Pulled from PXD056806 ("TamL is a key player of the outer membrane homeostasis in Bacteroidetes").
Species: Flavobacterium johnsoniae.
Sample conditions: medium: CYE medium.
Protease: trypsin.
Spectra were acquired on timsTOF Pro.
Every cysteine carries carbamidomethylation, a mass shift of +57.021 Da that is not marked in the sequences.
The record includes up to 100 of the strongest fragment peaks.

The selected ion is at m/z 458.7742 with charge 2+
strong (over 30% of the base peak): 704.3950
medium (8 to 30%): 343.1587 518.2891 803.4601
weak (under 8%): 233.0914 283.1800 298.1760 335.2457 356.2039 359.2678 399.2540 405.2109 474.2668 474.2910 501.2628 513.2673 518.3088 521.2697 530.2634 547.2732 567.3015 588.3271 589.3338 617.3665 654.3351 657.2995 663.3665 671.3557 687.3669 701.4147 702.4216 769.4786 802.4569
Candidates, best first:
* IVSVLTER, probability 0.99
Mods: none | Elemental formula: C40H73N11O13 | Calculated monoisotopic mass: 915.5389 Da | Error: -5.5 ppm | Bonds covered: 5 of 7 | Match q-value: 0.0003 | Species: Flavobacterium johnsoniae | Measured neutral mass: 915.534 Da | Order not fixed by the main ion series: T6-R8
Peak identities:
399.2540	b4+
405.2109	y3+
501.2628	y4-NH3+
518.2891	y4+
617.3665	y5+
687.3669	y6-NH3+
704.3950	y6+
803.4601	y7+